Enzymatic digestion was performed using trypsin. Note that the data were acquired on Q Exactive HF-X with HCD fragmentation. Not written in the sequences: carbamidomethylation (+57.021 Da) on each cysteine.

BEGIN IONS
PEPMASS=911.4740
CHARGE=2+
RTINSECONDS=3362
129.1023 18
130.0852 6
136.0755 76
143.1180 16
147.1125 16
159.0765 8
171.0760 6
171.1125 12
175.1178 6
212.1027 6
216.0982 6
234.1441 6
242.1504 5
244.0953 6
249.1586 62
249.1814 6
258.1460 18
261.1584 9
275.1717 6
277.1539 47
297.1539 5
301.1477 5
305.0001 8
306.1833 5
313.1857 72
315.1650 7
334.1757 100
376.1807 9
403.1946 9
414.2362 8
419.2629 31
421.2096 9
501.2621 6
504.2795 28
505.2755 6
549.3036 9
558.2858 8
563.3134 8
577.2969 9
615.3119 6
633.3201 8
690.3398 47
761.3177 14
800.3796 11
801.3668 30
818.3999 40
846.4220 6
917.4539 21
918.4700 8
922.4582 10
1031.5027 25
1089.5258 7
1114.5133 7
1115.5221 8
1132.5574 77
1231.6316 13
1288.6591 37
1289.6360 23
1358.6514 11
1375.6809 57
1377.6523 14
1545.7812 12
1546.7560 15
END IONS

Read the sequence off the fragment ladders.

The precursor at m/z 911.4740, charge 2+, has a neutral mass of 1820.933 Da.

The y series goes from the C-terminus, and its starting value is water plus a proton (19.018):
y1 147.1125: +128.0947 = K
y2 275.1717: +128.0592 = Q
y4 504.2795: +229.1078 = perhaps Q + T (order unknown)
y5 633.3201: +129.0406 = E
y6 690.3398: +57.0197 = G
y7 818.3999: +128.0601 = Q
y9 1031.5027: +213.1028 = perhaps G + R, or N + V (order unknown)
y10 1132.5574: +101.0547 = T
y11 1231.6316: +99.0742 = V
y12 1288.6591: +57.0275 = G
y13 1375.6809: +87.0218 = S
y15 1545.7812: +170.1003 = perhaps A + V, or G + L/I (order unknown)
Delta mass, final y ion to intact peptide (MH+): 276.16 = perhaps L/I + Y (order unknown)

Starting from a proton (1.007), the b series reads from the N-terminus:
b2 277.1539: +276.1466 = perhaps L/I + Y (order unknown)
b3 334.1757: +57.0218 = G

From b 334.1757, y 1375.6809 and the neutral mass: 113.09 = L/I

Result: [276.1466]GLSGVT[213.1028]QGE[229.1078]QK, incomplete where a mass is shown. Mass does not tell L from I, so L stands for either.

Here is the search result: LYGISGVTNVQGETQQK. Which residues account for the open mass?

Gap 276.1466 -> LY (276.147)
Gap 213.1028 -> NV (213.111)
Gap 229.1078 -> TQ (229.106)
Calculated mass 1820.927 Da; observed 1820.933 Da.

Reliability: very strong
Marked peaks: 129.1023: y1-H2O | 130.0852: y1-NH3 | 136.0755: imm Y | 143.1180: internal GI-CO | 147.1125: y1 | 171.1125: internal GI | 216.0982: internal TN | 249.1586: a2 | 258.1460: y2-NH3 | 275.1717: y2 | 277.1539: b2 | 297.1539: internal VTN-H2O | 306.1833: a3 | 315.1650: internal VTN | 334.1757: b3 | 414.2362: internal VTNV | 421.2096: internal YGIS | 504.2795: y4 | 615.3119: y5-H2O | 633.3201: y5 | 690.3398: y6 | 801.3668: y7-NH3 | 818.3999: y7 | 846.4220: y16-NH3²⁺ | 1031.5027: y9 | 1115.5221: y10-NH3 | 1132.5574: y10 | 1231.6316: y11 | 1288.6591: y12 | 1358.6514: y13-NH3 | 1375.6809: y13 | 1545.7812: y15